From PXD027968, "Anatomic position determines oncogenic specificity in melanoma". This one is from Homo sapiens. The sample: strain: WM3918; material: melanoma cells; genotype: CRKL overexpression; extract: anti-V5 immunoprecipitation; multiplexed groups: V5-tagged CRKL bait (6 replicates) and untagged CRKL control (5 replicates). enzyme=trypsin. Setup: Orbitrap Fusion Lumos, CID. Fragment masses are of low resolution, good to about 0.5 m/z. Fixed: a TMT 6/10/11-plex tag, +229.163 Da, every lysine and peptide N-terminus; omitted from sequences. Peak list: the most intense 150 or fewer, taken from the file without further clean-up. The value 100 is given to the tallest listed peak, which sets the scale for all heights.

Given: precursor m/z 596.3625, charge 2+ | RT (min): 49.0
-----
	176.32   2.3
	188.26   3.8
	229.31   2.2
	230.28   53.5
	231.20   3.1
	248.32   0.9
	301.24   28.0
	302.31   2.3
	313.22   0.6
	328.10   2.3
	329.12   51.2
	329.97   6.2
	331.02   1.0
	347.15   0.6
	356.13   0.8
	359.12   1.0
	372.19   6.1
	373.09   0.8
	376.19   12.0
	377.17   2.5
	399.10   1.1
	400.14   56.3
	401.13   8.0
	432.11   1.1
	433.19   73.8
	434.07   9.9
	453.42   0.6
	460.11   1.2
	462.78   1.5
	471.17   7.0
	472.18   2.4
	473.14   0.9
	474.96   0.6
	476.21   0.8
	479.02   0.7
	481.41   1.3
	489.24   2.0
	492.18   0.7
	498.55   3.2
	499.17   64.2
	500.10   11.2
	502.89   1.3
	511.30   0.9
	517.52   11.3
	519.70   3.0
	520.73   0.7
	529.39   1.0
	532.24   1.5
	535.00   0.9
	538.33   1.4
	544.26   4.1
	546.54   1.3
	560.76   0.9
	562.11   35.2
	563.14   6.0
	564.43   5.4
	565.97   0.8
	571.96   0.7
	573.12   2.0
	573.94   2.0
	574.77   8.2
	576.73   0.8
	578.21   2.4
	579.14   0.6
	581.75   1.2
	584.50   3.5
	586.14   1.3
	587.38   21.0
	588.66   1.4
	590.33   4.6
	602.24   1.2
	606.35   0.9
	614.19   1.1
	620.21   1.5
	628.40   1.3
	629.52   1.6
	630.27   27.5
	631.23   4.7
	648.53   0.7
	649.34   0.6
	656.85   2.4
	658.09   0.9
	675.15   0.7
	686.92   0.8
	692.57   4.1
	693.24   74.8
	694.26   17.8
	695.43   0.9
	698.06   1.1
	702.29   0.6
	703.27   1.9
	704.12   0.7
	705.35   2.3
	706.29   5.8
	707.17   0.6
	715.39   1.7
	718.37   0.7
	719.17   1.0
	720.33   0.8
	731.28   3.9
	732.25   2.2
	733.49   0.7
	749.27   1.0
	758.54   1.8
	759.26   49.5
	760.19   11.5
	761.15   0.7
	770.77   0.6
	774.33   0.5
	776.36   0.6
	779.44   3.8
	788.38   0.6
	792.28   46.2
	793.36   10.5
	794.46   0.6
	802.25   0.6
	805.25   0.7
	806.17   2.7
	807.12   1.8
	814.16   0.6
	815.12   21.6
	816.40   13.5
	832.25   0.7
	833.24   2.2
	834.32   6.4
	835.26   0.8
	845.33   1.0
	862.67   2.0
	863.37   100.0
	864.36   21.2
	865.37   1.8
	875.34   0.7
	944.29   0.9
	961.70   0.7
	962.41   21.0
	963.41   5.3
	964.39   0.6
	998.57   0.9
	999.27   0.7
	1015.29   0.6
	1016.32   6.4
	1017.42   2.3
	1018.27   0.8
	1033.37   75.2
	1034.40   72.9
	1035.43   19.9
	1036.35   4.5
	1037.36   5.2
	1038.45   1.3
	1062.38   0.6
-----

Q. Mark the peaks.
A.
y1 +K	376.19
y2 +G	433.19
y3 +E	562.11
y4 +M	693.24
y5 +V	792.28
y6 +A	863.37
b1 +V	329.12
b2 +A	400.14
b3 +V	499.17
b4 +M	630.27
b5 +E	759.26
b6 +G	816.40
y3-18	544.26
a1	301.24
a2	372.19
a3	471.17
a5	731.28
precursor-18^2+	587.38
y1 13C	377.17
b2 13C	401.13
y2 13C	434.07
b3 13C	500.10
y3 13C	563.14
b4 13C	631.23
y4 13C	694.26
b5 13C	760.19
y5 13C	793.36
y6 13C	864.36

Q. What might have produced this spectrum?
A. VAVMEGK [confident]

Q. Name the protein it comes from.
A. Stress-70 protein, mitochondrial (HSPA9, P38646), residues 67 to 73.

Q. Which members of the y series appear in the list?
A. y1, y2, y3, y4, y5 and y6.